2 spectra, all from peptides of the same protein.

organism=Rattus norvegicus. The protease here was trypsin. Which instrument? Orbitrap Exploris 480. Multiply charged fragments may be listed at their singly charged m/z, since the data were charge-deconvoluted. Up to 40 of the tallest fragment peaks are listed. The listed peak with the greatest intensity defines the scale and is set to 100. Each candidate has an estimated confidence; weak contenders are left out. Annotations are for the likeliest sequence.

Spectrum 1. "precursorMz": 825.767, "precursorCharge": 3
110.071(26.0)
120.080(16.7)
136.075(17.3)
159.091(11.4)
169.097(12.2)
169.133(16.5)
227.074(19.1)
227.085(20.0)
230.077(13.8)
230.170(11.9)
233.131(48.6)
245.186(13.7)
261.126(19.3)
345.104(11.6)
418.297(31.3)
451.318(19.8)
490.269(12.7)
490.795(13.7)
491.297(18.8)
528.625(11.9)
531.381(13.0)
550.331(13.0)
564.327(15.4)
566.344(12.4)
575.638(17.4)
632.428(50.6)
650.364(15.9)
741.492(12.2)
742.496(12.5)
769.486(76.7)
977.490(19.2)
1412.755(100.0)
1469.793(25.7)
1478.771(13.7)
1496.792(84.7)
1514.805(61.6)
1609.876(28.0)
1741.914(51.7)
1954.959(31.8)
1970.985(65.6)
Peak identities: imm(H) = 110.071, imm(F) = 120.080, internal-DN = 230.077, internal-IM(+15.99)-28 = 233.131, y2 = 245.186, internal-IM(+15.99) = 261.126, internal-DND = 345.104, b1 = 418.297, b6(2+) = 490.795, b2 = 531.381, b7(2+) = 564.327, b3 = 632.428, a4 = 741.492, b4 = 769.486, b15-17(2+) = 977.490, b10 = 1412.755, b13 = 1741.914, b15 = 1970.985
Candidate: (+304.21)-IITHPNFNGNTLDNDIM(+15.99)LI
Probability correct: 99%

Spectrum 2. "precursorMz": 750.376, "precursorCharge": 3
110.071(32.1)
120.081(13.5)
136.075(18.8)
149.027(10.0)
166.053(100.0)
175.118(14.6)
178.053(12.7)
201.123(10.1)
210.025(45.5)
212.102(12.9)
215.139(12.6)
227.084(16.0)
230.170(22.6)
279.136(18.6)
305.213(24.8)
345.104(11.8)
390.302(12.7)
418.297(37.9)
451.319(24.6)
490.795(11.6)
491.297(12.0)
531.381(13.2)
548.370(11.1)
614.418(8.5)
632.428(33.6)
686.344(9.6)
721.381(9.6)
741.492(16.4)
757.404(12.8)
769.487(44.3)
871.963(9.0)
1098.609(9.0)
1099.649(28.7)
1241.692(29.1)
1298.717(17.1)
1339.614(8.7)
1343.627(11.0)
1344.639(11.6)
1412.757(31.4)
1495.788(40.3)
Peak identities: imm(H) = 110.071, imm(F) = 120.081, y1 = 166.053, internal-PN = 212.102, y2-64 = 215.139, y2 = 279.136, tag ion = 305.213, internal-DND = 345.104, a1 = 390.302, b1 = 418.297, b6(2+) = 490.795, b6(2+) M+1 = 491.297, b2 = 531.381, b3-18 = 614.418, b3 = 632.428, a4 = 741.492, b11(2+) = 757.404, b4 = 769.487, b8 = 1241.692, b9 = 1298.717, b10 = 1412.757, b11-18 = 1495.788
Candidate: (+304.21)-IITHPNFNGNTLDNDIM(+15.99)
Probability correct: 99%

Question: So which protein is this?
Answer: Trypsin (P00761, Sus scrofa).

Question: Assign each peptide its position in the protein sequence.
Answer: IITHPNFNGNTLDNDIM (78-94), IITHPNFNGNTLDNDIMLI (78-96).

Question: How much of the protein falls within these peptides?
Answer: The coverage comes to 19 of 231 residues, or 8%.